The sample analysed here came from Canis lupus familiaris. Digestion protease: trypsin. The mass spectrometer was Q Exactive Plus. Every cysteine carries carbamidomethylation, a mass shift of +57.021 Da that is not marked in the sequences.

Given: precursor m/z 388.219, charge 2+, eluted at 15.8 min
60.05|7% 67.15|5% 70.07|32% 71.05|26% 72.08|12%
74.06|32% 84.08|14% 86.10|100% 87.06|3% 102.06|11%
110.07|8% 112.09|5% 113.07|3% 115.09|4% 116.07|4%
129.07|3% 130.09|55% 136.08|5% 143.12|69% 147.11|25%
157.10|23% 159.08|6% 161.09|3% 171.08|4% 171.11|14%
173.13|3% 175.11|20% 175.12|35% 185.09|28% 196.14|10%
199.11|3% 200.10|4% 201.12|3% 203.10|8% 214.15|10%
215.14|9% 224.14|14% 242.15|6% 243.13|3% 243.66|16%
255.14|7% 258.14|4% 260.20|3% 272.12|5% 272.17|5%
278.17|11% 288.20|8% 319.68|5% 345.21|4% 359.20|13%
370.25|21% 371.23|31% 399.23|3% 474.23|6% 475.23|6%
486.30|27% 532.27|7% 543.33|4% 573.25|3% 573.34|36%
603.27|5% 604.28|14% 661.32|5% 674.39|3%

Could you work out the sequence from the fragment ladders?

For the precursor at m/z 388.219 in charge state 2+, the neutral mass is 774.423 Da.

y series, C-terminal residue first, counted from water plus a proton (19.018):
y1 175.12: +156.10 = R
y2 288.20: +113.08 = L/I
y4 486.30: +198.10 = possibly P + T
y5 573.34: +87.04 = S
y6 674.39: +101.05 = T
From the last y ion to the whole peptide (MH+): 101.04 = T

Together the steps give TTS{198.10}LR, with each open stretch written as its mass. Leu and Ile weigh the same, so both are written L.

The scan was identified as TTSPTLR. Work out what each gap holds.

The gap of 198.10 is PT, calculated 198.100.
Total: 774.424 Da calculated, 774.423 Da from the precursor.

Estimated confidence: 0.95
Peak labels: 60.05 Imm-S, 70.07 Imm-P, 74.06 a1, 86.10 Imm-L/I, 112.09 Imm-R-NH3, 171.11 internal-PT-CO, 175.11 a2, 175.12 y1, 185.09 b2-H2O, 199.11 internal-PT, 203.10 b2, 215.14 internal-TL, 243.66 y4^2, 272.12 b3-H2O, 278.17 y5-H2O^2, 288.20 y2, 486.30 y4, 573.34 y5, 674.39 y6